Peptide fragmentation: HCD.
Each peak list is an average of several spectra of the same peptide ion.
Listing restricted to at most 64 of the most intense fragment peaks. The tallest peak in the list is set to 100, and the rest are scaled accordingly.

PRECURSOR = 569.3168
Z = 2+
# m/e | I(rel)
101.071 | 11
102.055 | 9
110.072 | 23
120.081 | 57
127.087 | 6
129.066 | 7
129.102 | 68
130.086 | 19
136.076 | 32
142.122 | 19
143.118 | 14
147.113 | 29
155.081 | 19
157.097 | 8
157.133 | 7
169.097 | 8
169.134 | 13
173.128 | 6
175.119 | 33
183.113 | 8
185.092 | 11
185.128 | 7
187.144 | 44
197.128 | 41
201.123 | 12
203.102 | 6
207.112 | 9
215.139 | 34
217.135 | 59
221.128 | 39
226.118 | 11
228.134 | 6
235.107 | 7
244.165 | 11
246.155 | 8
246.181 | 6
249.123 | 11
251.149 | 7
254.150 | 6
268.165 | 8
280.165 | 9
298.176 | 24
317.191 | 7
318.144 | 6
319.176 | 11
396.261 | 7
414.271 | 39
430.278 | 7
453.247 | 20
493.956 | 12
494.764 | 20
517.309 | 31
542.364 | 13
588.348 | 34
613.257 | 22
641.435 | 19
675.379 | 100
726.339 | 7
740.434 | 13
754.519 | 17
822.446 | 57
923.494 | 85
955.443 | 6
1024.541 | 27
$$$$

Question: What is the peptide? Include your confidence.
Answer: ITTFSASLAAR, confident, 99%

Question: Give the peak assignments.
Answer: 120.081 [imm. F], 157.133 [internal-LA-CO], 173.128 [internal-SL-CO], 175.119 [y1], 183.113 [internal-SL-H2O], 185.092 [internal-TT-H2O], 185.128 [internal-LA], 187.144 [a2], 197.128 [b2-H2O], 201.123 [internal-SL], 203.102 [internal-TT], 207.112 [internal-FS-CO], 215.139 [b2], 221.128 [internal-TF-CO], 235.107 [internal-FS], 246.155 [y2], 249.123 [internal-TF], 298.176 [b3-H2O], 317.191 [y3], 430.278 [y4], 453.247 [y9-H2O++], 517.309 [y5], 588.348 [y6], 675.379 [y7], 822.446 [y8], 923.494 [y9], 1024.541 [y10]

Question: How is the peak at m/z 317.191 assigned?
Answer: The ion y3 gives the peak at m/z 317.191; it corresponds to the last 3 residues (AAR), charge 1+.

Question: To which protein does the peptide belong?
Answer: Uncharacterized protein YegU (yegU, P76418), residues 208 to 218.

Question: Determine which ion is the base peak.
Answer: It is y7 at m/z 675.379: the last 7 residues (SASLAAR), charge 1+.